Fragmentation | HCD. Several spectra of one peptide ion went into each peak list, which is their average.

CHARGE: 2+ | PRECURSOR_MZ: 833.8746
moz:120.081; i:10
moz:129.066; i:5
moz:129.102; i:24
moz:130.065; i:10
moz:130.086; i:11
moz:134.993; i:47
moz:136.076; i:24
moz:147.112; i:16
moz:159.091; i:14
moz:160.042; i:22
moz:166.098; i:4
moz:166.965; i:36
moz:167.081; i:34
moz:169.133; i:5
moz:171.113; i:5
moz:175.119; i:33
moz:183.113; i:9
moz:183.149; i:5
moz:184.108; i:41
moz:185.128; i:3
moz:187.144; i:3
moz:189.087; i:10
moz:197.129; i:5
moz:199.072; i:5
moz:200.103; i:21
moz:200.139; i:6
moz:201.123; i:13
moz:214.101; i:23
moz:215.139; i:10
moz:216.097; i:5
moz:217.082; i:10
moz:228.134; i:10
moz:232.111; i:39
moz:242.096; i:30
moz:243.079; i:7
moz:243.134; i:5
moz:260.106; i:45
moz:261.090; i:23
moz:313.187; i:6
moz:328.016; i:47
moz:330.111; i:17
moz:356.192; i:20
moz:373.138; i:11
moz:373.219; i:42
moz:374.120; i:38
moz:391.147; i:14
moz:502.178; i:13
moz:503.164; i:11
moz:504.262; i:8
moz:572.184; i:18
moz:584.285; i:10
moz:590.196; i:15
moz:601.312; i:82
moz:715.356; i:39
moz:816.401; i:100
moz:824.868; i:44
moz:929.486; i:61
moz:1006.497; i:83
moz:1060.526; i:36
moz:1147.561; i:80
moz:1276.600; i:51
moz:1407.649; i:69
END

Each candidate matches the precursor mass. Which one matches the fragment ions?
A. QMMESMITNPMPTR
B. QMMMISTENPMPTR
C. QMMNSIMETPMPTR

A

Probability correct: 0.99
Interpreted peaks: 175.119 [y1+] | 187.144 [internal IT-CO] | 189.087 [internal ES-CO] | 197.129 [internal IT-H2O] | 199.072 [internal ES-H2O] | 215.139 [internal IT] | 216.097 [internal TN] | 217.082 [internal ES] | 232.111 [a2+] | 242.096 [b2-H2O+] | 243.079 [b2-NH3+] | 260.106 [b2+] | 261.090 [internal ME] | 356.192 [y3-NH3+] | 373.138 [b3-H2O+] | 373.219 [y3+] | 374.120 [b3-NH3+] | 391.147 [b3+] | 502.178 [b4-H2O+] | 503.164 [b4-NH3+] | 504.262 [y4+] | 584.285 [y5-NH3+] | 590.196 [b5-NH3+] | 601.312 [y5+] | 715.356 [y6+] | 816.401 [y7+] | 824.868 [precursor-H2O++] | 929.486 [y8+] | 1060.526 [y9+] | 1147.561 [y10+] | 1276.600 [y11+] | 1407.649 [y12+]